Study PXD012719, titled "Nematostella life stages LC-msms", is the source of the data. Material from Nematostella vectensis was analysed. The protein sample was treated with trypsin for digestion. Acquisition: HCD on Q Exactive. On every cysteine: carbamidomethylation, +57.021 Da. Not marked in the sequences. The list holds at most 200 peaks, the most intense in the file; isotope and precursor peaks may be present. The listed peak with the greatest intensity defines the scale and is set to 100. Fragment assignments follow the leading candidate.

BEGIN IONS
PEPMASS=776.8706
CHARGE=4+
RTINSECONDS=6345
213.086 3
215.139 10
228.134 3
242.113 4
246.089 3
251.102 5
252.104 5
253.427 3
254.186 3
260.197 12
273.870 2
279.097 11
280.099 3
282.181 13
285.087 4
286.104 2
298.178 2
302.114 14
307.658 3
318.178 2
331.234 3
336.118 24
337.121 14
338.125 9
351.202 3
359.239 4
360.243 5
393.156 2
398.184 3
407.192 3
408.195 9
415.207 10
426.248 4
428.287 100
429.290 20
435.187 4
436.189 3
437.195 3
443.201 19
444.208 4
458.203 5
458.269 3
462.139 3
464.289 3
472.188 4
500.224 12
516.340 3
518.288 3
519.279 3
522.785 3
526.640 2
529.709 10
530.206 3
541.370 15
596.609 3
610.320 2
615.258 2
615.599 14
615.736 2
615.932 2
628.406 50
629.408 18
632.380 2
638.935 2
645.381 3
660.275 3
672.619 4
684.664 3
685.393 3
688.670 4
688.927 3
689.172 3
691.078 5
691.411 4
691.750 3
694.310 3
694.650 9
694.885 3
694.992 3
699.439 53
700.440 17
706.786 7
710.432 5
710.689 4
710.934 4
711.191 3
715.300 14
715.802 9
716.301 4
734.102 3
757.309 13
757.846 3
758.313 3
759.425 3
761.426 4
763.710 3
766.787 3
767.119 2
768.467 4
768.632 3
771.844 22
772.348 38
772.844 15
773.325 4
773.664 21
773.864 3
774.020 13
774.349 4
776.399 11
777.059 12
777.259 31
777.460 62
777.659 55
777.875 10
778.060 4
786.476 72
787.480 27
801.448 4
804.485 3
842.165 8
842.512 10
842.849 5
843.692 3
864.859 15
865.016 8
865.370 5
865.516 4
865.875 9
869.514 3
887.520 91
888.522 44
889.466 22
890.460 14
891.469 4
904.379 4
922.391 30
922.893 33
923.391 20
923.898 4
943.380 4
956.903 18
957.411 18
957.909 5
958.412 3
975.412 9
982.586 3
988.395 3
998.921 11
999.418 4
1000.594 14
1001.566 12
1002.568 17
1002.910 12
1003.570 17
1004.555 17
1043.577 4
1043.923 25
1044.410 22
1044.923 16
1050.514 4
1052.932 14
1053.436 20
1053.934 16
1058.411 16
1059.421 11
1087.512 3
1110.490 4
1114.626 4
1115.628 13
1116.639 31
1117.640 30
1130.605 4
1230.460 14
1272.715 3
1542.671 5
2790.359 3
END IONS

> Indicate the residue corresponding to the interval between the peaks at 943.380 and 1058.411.
Spacing 115.031 -> aspartate (D), residue mass 115.027.

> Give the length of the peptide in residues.
It contains 28 residues.

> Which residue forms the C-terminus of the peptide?
Lysine, i.e. K.

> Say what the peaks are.
260.20 is y2 +IK, 331.23 is y3 +A, 428.29 is y4 +P, 541.37 is y5 +L, 628.41 is y6 +S, 699.44 is y7 +A, 786.48 is y8 +S, 887.52 is y9 +T, 1000.59 is y10 +L, 443.20 is b4, 500.22 is b5 +G, 757.31 is b7 +PC, 943.38 is b8 +W, 472.19 is b8++, 1058.41 is b9 +D, 529.71 is b9++, 1230.46 is b11 +GD, 615.74 is b11++, 715.30 is b13++ +KA, 1542.67 is b14 +I, 771.84 is b14++, 922.39 is b16++ +WD, 615.26 is b16+++, 1052.93 is b18++ +CT, 773.66 is b20+++ +LT, 768.47 is y8-H2O, 869.51 is y9-H2O, 982.59 is y10-H2O, 706.79 is b13-NH3++, 1043.92 is b18-H2O++, 1044.41 is b18-NH3++, 415.21 is a4, 215.14 is int(TL), 282.18 is int(LPA), 298.18 is int(SLP), 302.11 is int(WD), 429.29 is y4 isotope, 444.21 is b4 isotope, 530.21 is b9++ isotope, 629.41 is y6 isotope, 700.44 is y7 isotope, 715.80 is b13++ isotope, 716.30 is b13++ 2nd isotope, 758.31 is b7 isotope, 772.35 is b14++ isotope, 772.84 is b14++ 2nd isotope, 787.48 is y8 isotope, 888.52 is y9 isotope, 922.89 is b16++ isotope, 923.39 is b16++ 2nd isotope, 923.90 is b16++ 3rd isotope, 1053.44 is b18++ isotope, 1053.93 is b18++ 2nd isotope, 1059.42 is b9 isotope

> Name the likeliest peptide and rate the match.
AAYHGPCWDGDKAIWDCTLTSASLPAIK - 0.99

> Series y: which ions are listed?
y2, y3, y4, y5, y6, y7, y8, y9 and y10.